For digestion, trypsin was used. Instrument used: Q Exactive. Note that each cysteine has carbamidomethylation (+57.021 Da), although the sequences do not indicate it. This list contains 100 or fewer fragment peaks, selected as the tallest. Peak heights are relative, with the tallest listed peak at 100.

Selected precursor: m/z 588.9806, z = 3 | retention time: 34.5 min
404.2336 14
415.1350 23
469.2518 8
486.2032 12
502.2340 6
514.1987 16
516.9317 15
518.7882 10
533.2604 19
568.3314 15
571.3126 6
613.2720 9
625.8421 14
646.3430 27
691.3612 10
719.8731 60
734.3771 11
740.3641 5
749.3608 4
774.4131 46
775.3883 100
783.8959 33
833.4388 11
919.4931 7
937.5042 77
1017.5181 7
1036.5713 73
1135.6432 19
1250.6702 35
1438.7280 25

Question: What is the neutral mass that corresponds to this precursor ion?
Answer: 1763.920 Da, the result of (m/z minus 1.00728) times 3.

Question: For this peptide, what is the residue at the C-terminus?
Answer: Lysine (K)

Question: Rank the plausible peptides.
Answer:
  VVQGMDVVYKIEAEGK (0.99)

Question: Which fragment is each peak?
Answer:
ion	m/z
y8²⁺	469.2518
y9²⁺	518.7882
y5	533.2604
y10²⁺	568.3314
b6-NH3	613.2720
y11²⁺	625.8421
y6	646.3430
y12²⁺	691.3612
y13²⁺	719.8731
y14-NH3²⁺	775.3883
y14²⁺	783.8959
y15²⁺	833.4388
y8-H2O	919.4931
y8	937.5042
y9	1036.5713
y10	1135.6432
y11	1250.6702
y13	1438.7280

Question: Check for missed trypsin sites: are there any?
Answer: The missed-cleavage count is 1, with no cut after K10.